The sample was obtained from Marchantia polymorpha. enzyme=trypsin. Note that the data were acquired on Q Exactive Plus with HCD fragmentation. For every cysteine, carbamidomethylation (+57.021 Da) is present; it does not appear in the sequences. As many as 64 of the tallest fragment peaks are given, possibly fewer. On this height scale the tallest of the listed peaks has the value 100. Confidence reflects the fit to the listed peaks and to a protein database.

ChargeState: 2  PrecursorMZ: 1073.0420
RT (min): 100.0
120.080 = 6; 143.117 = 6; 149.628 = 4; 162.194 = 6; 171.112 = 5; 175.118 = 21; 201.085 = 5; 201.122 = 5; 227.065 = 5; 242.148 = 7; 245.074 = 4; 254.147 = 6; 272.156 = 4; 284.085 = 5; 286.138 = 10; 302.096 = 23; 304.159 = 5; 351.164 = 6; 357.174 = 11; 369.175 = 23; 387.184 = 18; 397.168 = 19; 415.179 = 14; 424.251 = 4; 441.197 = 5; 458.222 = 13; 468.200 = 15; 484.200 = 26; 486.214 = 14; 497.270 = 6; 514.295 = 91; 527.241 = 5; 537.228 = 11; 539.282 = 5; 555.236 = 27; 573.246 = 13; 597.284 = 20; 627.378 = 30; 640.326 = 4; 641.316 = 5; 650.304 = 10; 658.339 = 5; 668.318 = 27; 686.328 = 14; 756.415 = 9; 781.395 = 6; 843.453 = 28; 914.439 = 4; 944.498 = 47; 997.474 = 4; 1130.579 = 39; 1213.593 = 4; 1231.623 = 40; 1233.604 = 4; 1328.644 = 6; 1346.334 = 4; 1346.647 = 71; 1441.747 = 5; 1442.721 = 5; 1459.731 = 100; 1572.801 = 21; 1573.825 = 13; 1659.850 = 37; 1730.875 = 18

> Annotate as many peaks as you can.
* 175.118 = y1
* 304.159 = y2
* 514.295 = y4
* 627.378 = y5
* 756.415 = y6
* 843.453 = y7
* 944.498 = y8
* 1130.579 = y9
* 1231.623 = y10
* 1346.647 = y11
* 1459.731 = y12
* 1572.801 = y13
* 1659.850 = y14
* 1730.875 = y15
* 245.074 = b2
* 302.096 = b3
* 415.179 = b4
* 486.214 = b5
* 573.246 = b6
* 686.328 = b7
* 914.439 = b9
* 497.270 = y4-17
* 1328.644 = y11-18
* 227.065 = b2-18
* 284.085 = b3-18
* 397.168 = b4-18
* 468.200 = b5-18
* 555.236 = b6-18
* 668.318 = b7-18
* 997.474 = b10-18
* 387.184 = a4
* 458.222 = a5
* 658.339 = a7
* 143.117 = internal-GL-28
* 171.112 = internal-GL
* 201.122 = internal-SI
* 242.148 = internal-GLA
* 254.147 = internal-LAS-18
* 272.156 = internal-LAS
* 286.138 = internal-DGL
* 357.174 = internal-DGLA

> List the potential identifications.
EDGLASIIDTWTSELPLER [almost certain]

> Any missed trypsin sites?
No missed cleavages.

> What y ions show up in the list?
y1, y2, y4, y5, y6, y7, y8, y9, y10, y11, y12, y13, y14 and y15.

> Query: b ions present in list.
b2, b3, b4, b5, b6, b7 and b9.